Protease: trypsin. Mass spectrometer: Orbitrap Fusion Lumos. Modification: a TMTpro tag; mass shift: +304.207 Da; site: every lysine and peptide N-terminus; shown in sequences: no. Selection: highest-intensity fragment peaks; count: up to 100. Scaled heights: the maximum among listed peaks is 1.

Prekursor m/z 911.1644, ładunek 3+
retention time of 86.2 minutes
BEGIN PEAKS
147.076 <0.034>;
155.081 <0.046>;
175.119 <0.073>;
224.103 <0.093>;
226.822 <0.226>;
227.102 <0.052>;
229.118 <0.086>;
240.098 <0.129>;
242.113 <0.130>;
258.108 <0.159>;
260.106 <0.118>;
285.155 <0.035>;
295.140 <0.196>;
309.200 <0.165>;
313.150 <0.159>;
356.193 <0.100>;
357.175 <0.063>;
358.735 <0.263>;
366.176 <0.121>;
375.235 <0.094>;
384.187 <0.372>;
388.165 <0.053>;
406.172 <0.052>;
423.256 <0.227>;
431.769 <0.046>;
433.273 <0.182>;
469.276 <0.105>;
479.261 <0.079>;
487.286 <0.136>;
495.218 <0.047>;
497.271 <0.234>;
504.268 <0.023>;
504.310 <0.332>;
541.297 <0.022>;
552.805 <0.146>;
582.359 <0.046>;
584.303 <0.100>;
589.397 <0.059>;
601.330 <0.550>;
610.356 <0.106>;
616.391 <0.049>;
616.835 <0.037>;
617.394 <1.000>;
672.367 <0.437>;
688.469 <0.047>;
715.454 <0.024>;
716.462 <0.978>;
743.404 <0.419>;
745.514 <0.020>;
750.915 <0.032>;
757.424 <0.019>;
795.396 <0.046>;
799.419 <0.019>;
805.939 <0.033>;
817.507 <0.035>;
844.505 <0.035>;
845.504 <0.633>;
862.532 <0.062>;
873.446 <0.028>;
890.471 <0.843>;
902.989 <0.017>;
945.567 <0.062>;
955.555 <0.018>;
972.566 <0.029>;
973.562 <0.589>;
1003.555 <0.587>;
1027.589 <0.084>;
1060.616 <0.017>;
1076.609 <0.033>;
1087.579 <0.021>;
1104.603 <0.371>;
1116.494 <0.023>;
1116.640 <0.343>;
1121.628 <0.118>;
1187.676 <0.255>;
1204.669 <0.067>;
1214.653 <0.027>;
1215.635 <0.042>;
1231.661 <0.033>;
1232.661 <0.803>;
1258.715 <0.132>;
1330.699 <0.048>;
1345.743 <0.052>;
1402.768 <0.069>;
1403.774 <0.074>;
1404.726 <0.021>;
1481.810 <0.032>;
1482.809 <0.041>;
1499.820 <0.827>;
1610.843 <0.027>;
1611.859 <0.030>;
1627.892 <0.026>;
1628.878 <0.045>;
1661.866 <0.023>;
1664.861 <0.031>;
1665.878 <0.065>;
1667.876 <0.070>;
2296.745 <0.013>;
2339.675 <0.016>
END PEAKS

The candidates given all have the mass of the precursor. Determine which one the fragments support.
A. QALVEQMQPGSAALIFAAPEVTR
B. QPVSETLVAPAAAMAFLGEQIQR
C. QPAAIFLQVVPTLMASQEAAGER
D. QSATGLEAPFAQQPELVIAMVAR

A, that is, QALVEQMQPGSAALIFAAPEVTR.

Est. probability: 0.99
Fragment ions: 155.081 [int. PG] | 175.119 [y_1] | 224.103 [int. PGS-H2O] | 227.102 [int. PE] | 229.118 [int. VE] | 240.098 [int. EQ-H2O] | 242.113 [int. PGS] | 258.108 [int. EQ] | 260.106 [int. QM] | 313.150 [int. PGSA] | 357.175 [int. VEQ] | 375.235 [y_3] | 384.187 [int. PGSAA] | 388.165 [int. QMQ] | 433.273 [b_1] | 487.286 [b_2-NH3] | 497.271 [int. PGSAAL] | 504.310 [b_2] | 584.303 [y_5-NH3] | 589.397 [a_3] | 601.330 [y_5] | 617.394 [b_3] | 672.367 [y_6] | 688.469 [a_4] | 716.462 [b_4] | 743.404 [y_7] | 817.507 [a_5] | 845.504 [b_5] | 873.446 [y_8-NH3] | 890.471 [y_8] | 945.567 [a_6] | 955.555 [b_6-H2O] | 973.562 [b_6] | 1003.555 [y_9] | 1076.609 [a_7] | 1087.579 [b_7-NH3] | 1104.603 [b_7] | 1116.640 [y_10] | 1187.676 [y_11] | 1204.669 [a_8] | 1214.653 [b_8-H2O] | 1215.635 [b_8-NH3] | 1232.661 [b_8] | 1258.715 [y_12] | 1345.743 [y_13] | 1402.768 [y_14] | 1403.774 [y_14 M+1] | 1481.810 [y_15-H2O] | 1482.809 [y_15-H2O M+1] | 1499.820 [y_15] | 1610.843 [y_16-NH3] | 1611.859 [y_16-NH3 M+1] | 1627.892 [y_16]